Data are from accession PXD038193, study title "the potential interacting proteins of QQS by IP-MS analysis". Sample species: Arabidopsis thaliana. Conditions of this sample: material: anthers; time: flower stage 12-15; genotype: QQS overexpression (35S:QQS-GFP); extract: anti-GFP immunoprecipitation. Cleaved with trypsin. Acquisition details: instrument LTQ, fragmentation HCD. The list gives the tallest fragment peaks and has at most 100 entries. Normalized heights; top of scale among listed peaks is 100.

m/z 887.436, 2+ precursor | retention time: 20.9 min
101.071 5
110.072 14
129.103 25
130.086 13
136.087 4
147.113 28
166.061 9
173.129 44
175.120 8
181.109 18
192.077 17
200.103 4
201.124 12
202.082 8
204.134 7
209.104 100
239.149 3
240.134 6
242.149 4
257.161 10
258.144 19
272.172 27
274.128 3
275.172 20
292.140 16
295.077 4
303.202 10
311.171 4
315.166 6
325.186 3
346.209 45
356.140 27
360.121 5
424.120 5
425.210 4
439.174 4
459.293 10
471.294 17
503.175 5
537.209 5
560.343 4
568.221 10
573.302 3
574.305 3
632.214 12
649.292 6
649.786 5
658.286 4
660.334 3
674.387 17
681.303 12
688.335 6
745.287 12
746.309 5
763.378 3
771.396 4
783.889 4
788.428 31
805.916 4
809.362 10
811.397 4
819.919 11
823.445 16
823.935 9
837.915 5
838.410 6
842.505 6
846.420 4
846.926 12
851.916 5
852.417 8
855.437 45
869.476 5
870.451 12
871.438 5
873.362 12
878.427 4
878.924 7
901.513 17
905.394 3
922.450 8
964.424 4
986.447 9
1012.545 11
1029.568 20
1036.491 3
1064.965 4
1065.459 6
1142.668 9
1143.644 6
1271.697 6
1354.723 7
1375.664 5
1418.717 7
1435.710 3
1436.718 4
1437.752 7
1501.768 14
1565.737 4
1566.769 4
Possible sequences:
* AHM[Oxidation]M[Oxidation]EIQINGGTIAQK 99%
Mods: oxidation on M3 and oxidation on M4 | Formula: C73H124N22O25S2 | Intensity explained: 65% | Cleavages seen: 14 of 15 | Observed mass: 1772.857 Da
Interpreted peaks: [(101.071, "imm(Q)"), (110.072, "imm(H)"), (129.103, "y1-H2O"), (130.086, "y1-NH3"), (147.113, "y1"), (181.109, "a2"), (200.103, "internal AQ"), (209.104, "b2"), (242.149, "internal IQ"), (257.161, "y2-H2O"), (258.144, "y2-NH3"), (275.172, "y2"), (292.140, "b3-CH4SO"), (295.077, "internal M[Oxidation]M[Oxidation]"), (346.209, "y3"), (356.140, "b3"), (424.120, "internal M[Oxidation]M[Oxidation]E"), (439.174, "b4-CH4SO"), (459.293, "y4"), (503.175, "b4"), (537.209, "internal M[Oxidation]M[Oxidation]EI"), (560.343, "y5"), (568.221, "b5-CH4SO"), (632.214, "b5"), (649.292, "b12-H2O++"), (649.786, "b12-NH3++"), (658.286, "b12++"), (674.387, "y7"), (681.303, "b6-CH4SO"), (771.396, "y8-NH3"), (788.428, "y8"), (809.362, "b7-CH4SO"), (819.919, "y15-CH4SO++"), (851.916, "y15++"), (852.417, "y15++ M+1"), (855.437, "prec-CH4SO++"), (873.362, "b7"), (878.427, "prec-H2O++"), (878.924, "prec-NH3++"), (901.513, "y9"), (922.450, "b8-CH4SO"), (986.447, "b8"), (1012.545, "y10-NH3"), (1029.568, "y10"), (1036.491, "b9-CH4SO"), (1142.668, "y11"), (1271.697, "y12"), (1418.717, "y13"), (1435.710, "b14-CH4SO"), (1436.718, "b14-CH4SO M+1"), (1501.768, "y14-CH4SO")]